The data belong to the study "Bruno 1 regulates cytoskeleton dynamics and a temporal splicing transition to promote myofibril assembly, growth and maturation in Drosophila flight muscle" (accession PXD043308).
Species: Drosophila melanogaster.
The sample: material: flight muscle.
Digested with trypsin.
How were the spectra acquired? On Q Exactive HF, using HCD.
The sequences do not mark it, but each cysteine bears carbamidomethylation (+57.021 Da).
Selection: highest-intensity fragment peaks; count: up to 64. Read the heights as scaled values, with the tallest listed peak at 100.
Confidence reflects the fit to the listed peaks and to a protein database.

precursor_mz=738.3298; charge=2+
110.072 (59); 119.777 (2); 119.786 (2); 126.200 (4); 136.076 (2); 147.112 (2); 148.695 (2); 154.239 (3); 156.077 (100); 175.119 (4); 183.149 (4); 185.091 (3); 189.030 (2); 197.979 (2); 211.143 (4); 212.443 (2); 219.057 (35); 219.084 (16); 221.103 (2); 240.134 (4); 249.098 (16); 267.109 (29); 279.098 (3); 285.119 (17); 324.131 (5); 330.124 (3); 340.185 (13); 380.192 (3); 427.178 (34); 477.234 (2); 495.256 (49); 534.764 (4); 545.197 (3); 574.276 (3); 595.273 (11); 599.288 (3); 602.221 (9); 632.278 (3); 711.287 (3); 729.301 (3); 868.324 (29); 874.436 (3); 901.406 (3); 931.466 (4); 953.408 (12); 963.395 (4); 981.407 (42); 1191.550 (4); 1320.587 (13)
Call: YDEHGHEIPLEH (confident, 99%)
Modifications: none
Chemical formula: C65H90N18O22
Bond coverage: 8 of 11
Protein match: Larval serum protein 2 (Lsp2, Q24388)
Residues: 531-542
Precursor neutral mass: 1474.645 Da
Order taken from the database: Y1-D2, H6-E7, P9-L10
Marked peaks: y1 = 156.077 | y2 = 285.119 | y4 = 495.256 | y7 = 874.436 | y8 = 931.466 | y9(2+) = 534.764 | y10(2+) = 599.288 | b2 = 279.098 | b4 = 545.197 | b5 = 602.221 | b7 = 868.324 | b8 = 981.407 | b10 = 1191.550 | b11 = 1320.587 | y2-H2O = 267.109 | y3-H2O = 380.192 | b8-H2O = 963.395 | a8 = 953.408 | int(IP-CO) = 183.149 | int(IP) = 211.143 | int(EHG) = 324.131 | int(EIP) = 340.185 | immonium H = 110.072 | immonium Y = 136.076